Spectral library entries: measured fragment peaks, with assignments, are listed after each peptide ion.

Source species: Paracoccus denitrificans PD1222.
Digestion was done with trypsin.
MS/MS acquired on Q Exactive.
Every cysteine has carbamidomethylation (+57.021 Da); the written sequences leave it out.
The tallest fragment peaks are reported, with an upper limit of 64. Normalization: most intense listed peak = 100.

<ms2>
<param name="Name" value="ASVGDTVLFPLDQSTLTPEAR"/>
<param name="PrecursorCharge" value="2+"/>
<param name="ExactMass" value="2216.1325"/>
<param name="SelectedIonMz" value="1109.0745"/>
<peak_mz>175.12 201.12 240.13 246.16 256.09 272.12 274.10 298.14 327.17 355.16 359.16 373.17 407.16 424.18 430.19 442.20 454.23 472.25 486.26 495.22 506.22 513.22 519.25 523.25 524.25 531.24 541.26 567.28 573.30 585.29 594.29 595.28 602.31 612.30 626.32 630.32 654.34 686.38 714.36 725.38 743.40 773.39 787.43 791.39 801.41 806.37 872.45 874.46 890.46 969.43 985.50 1002.52 1082.53 1117.56 1230.64 1309.68 1327.69 1330.67 1456.75 1474.76 1587.84 1686.88 1787.92 1788.97</peak_mz>
<int>4 2 4 9 1 3 3 1 2 5 4 5 2 4 6 4 3 24 3 3 1 5 3 7 4 5 8 3 11 1 4 1 3 10 1 5 5 2 2 6 4 3 1 1 3 3 4 5 2 7 3 13 3 6 3 3 100 2 1 42 30 6 3 1</int>
<ann>"y1" "int. TV" "b3-H2O" "y2" "int. GDT-H2O" "int. VGD" "int. GDT" "int. PEA" "" "" "int. SVGD" "int. VGDT" "" "" "b5" "" "int. PLDQ" "y4" "" "" "" "" "" "" "" "b6" "int. PLDQS" "" "y5" "" "" "" "a7" "b7-H2O" "" "b7" "" "" "" "b8-H2O" "b8" "" "y7" "" "" "" "b9-H2O" "y8" "b9" "" "y9-NH3" "y9" "" "" "y11" "y12-H2O" "y12" "" "y13-H2O" "y13" "y14" "" "" ""</ann>
</ms2>
P(correct): 0.98

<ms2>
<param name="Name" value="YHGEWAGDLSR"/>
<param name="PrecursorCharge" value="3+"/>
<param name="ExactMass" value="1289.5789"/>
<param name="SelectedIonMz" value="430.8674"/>
<peak_mz>102.06 110.07 120.08 126.06 129.10 130.07 130.09 136.08 141.10 147.11 154.05 155.12 157.13 158.09 159.09 168.08 169.13 170.06 171.08 173.06 175.12 183.11 185.13 187.09 189.09 195.09 197.13 200.14 201.12 204.14 217.08 235.11 245.13 262.15 271.18 273.14 284.10 301.13 323.14 330.17 341.19 347.18 350.15 358.15 358.66 360.03 361.03 375.24 438.74 439.24 460.29 487.19 490.26 531.32 532.34 547.28 615.26 616.35 618.32 644.41 673.27 749.34 763.38 764.38</peak_mz>
<int>14 37 63 10 39 87 13 17 14 15 15 20 43 13 40 9 23 19 18 9 76 18 30 10 83 9 15 85 23 11 84 14 12 32 10 10 11 35 17 11 13 9 11 10 9 10 17 67 9 15 41 20 25 68 14 100 12 9 10 79 14 12 9 16</int>
<ann>"imm E" "imm H" "" "" "" "" "" "imm Y" "" "" "" "" "" "y1-NH3" "imm W" "" "" "" "" "" "y1" "" "" "" "" "" "" "" "" "" "" "" "y2-NH3" "y2" "" "a2" "" "b2" "" "" "" "" "" "b3" "" "" "" "y3" "" "" "" "b4" "y4" "" "" "y5" "" "" "y6" "" "" "" "" ""</ann>
</ms2>
P(correct): 0.99